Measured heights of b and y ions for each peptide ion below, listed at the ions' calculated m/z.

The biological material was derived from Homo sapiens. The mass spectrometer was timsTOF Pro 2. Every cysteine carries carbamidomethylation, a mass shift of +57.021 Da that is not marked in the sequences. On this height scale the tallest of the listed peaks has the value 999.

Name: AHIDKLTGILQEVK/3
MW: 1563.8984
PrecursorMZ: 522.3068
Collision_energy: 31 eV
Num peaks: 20
209.103 819 b2
246.181 512 y2
322.187 628 b3
375.224 615 y3
437.214 807 b4
475.277 960 b9++
503.282 500 y4
564.853 640 y10++
565.309 269 b5
616.366 807 y5
622.366 615 y11++
660.370 781 b12++
678.393 461 b6
678.909 589 y12++
709.904 423 b13++
729.451 320 y6
786.472 128 y7
887.520 141 y8
949.547 333 b9
1062.631 999 b10

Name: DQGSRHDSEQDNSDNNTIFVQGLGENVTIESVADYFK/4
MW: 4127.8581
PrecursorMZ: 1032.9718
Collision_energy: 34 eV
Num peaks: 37
294.181 999 y2
457.245 250 y3
479.729 912 y8++
536.271 109 y9++
572.271 815 y4
586.795 717 y10++
628.250 923 b11++
643.309 586 y5
681.306 282 b6
685.272 652 b12++
693.351 293 y12++
742.377 130 y6
757.872 597 y13++
786.301 652 b14++
829.409 532 y7
871.436 119 y16++
900.344 109 b16++
958.452 662 y8
1007.410 119 b18++
1058.533 467 y19++
1071.536 109 y9
1080.944 380 b19++
1130.479 434 b20++
1172.583 554 y10
1194.508 467 b21++
1223.019 141 b22++
1271.652 543 y11
1279.561 706 b23++
1308.071 119 b24++
1372.593 293 b25++
1385.695 586 y12
1429.614 445 b26++
1479.148 912 b27++
1514.737 293 y13
1529.672 217 b28++
1571.759 282 y14
1586.214 554 b29++

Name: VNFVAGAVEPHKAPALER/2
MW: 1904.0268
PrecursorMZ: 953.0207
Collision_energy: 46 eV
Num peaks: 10
361.187 603 b3
488.283 999 y4
585.336 708 y5
659.351 749 b7
758.420 916 b8
887.462 583 b9
921.526 916 y8
1018.579 208 y9
1147.622 520 y10
1320.706 520 b13

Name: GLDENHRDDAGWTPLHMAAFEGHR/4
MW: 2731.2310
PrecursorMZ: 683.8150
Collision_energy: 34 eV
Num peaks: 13
369.199 266 y3
526.723 426 b9++
528.246 413 y9++
590.753 679 b11++
645.310 173 y5
683.792 146 b12++
716.347 160 y6
734.316 999 b13++
787.385 426 y7
805.388 626 y14++
839.384 759 b15++
840.907 386 y15++
918.425 613 y8

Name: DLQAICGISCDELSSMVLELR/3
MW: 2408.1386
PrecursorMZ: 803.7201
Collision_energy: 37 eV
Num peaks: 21
288.203 505 y2
357.177 118 b3
417.246 458 y3
424.239 576 y7++
428.214 999 b4
530.330 928 y4
541.298 670 b5
629.398 529 y5
701.329 411 b6
758.350 540 b7
760.439 294 y6
847.471 494 y7
871.434 411 b8
934.503 870 y8
934.931 118 y16++
991.473 270 y17++
1047.587 505 y9
1176.629 153 y10
1291.656 458 y11
1451.687 764 y12
1538.719 270 y13

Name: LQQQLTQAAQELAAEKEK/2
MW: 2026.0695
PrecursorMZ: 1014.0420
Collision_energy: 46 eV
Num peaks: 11
370.208 444 b3
404.250 396 y3
498.267 745 b4
604.330 999 y5
788.451 428 y7
917.494 159 y8
982.532 840 b9
1045.552 396 y9
1110.590 634 b10
1187.627 809 y11
1416.733 539 y13

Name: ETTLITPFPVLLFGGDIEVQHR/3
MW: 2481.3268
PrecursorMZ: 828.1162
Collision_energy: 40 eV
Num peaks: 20
332.145 149 b3
440.236 135 y3
445.229 580 b4
505.754 756 y9++
539.305 999 y4
558.313 162 b5
659.361 351 b6
668.347 810 y5
692.373 567 y12++
790.433 540 y14++
863.967 419 y15++
896.458 729 y7
912.494 661 y16++
953.480 904 y8
963.018 716 y17++
1010.501 324 y9
1157.570 526 y10
1270.654 135 y11
1383.738 310 y12
1579.859 135 y14

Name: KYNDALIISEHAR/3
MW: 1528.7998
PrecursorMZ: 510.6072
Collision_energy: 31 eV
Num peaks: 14
356.690 393 y6++
383.215 553 y3
406.208 386 b3
512.258 67 y4
521.235 579 b4
574.303 200 b10++
592.273 280 b5
599.290 859 y5
678.351 146 b12++
705.357 440 b6
712.374 999 y6
818.441 519 b7
825.458 340 y7
938.542 300 y8

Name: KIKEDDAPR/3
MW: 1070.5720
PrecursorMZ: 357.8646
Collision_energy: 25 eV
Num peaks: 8
272.172 666 y2
343.209 985 y3
400.711 347 b7++
458.236 333 y4
499.324 541 b4
573.263 166 y5
614.351 846 b5
702.305 999 y6

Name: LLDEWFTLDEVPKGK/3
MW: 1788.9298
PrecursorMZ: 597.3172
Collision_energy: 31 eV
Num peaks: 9
342.202 291 b3
429.282 392 y4
471.245 443 b4
528.350 190 y5
660.353 999 y11++
772.420 569 y7
885.504 746 y8
986.552 632 y9
1133.620 126 y10

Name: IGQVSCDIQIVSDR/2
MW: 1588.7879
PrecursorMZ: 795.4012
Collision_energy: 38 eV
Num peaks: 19
299.171 570 b3
377.178 358 y3
398.240 504 b4
476.246 999 y4
485.272 50 b5
589.330 515 y5
645.302 126 b6
717.389 282 y6
760.329 55 b7
830.473 262 y7
873.413 182 b8
945.500 232 y8
1001.472 61 b9
1105.531 177 y9
1192.563 131 y10
1213.625 61 b11
1291.631 66 y11
1419.690 50 y12
1476.711 207 y13

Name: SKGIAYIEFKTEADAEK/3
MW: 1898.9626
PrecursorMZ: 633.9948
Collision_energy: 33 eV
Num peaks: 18
273.156 430 b3
347.193 630 y3
462.219 584 y4
519.759 830 y9++
533.257 384 y5
584.280 569 y10++
620.340 599 b6
640.822 200 y11++
662.299 522 y6
722.354 400 y12++
757.872 891 y13++
763.347 845 y7
842.925 999 y15++
862.467 154 b8
891.442 538 y8
1038.510 707 y9
1167.553 154 y10
1280.637 799 y11